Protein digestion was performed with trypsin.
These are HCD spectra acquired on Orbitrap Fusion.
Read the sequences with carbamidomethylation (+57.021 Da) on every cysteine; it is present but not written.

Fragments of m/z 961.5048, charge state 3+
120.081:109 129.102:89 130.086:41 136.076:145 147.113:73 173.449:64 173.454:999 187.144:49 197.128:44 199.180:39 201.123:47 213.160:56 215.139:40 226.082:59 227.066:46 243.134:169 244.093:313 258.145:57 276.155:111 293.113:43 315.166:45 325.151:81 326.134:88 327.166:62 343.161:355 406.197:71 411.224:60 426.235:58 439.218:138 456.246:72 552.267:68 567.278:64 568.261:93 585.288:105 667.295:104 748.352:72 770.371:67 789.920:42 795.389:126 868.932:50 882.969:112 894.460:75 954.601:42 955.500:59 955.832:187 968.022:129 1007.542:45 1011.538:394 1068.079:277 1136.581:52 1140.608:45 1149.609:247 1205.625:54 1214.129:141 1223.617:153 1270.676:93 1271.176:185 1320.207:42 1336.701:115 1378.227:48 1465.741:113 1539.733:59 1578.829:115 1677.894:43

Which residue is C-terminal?
Lysine, K.

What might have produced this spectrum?
QDVLEYISGLSVLELSELVKDFEEK
Est. probability: 99%

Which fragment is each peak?
1011.538 y18²⁺, 343.161 b3, 244.093 b2, 1068.079 y19²⁺, 1149.609 y20²⁺, 955.832 precursor-NH3³⁺, 1271.176 y22²⁺+i, 243.134 LE internal, 1223.617 y10, 136.076 imm. Y, 1214.129 y21²⁺, 439.218 b4-NH3, 968.022 y17²⁺, 795.389 y6, 1578.829 y13, 1336.701 y11, 1465.741 y12, 882.969 y15²⁺, 276.155 y2, 120.081 imm. F, 585.288 b5, 667.295 y5, 568.261 b5-NH3, 1270.676 y22²⁺, 129.102 y1-H2O, 326.134 b3-NH3, 325.151 b3-H2O, 894.460 y7, 147.113 y1, 748.352 b6, 456.246 b4, 406.197 LEY internal, 552.267 y4, 567.278 b5-H2O, 226.082 b2-H2O, 955.500 precursor-H2O³⁺, 258.145 y2-H2O, 213.160 VL internal, 1136.581 y9, 201.123 IS internal, 227.066 b2-NH3, 315.166 a3, 1140.608 y20-H2O²⁺, 1007.542 y8, 1677.894 y14, 293.113 EY internal, 1320.207 y23²⁺, 789.920 y13²⁺, 130.086 y1-NH3, 215.139 LE-CO internal